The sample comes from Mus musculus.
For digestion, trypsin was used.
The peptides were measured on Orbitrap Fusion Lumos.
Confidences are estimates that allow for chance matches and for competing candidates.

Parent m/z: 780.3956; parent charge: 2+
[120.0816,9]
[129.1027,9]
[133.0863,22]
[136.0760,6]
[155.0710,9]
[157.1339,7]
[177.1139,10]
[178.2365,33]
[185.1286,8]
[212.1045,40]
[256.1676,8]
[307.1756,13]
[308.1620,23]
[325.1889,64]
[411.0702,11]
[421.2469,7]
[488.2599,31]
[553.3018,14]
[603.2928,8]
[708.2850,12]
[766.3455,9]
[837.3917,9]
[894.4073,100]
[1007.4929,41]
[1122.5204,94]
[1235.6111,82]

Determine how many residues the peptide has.
14 residues in total.

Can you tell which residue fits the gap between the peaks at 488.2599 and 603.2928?
They sit 115.0329 apart, and that matches aspartate (D) (residue mass 115.0269).

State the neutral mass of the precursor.
In daltons, 1558.777, from (m/z − 1.00728) × 2.

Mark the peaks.
894.4073 is y8, 1122.5204 is y10, 1235.6111 is y11, 325.1889 is b3, 1007.4929 is y9, 212.1045 is b2, 488.2599 is y4, 308.1620 is b3-NH3, 553.3018 is b5, 307.1756 is b3-H2O, 837.3917 is y7, 766.3455 is y6, 603.2928 is y5, 421.2469 is b4-NH3, 136.0760 is Y immonium

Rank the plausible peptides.
NPLLDLGAYDQQGR
Probability: 99%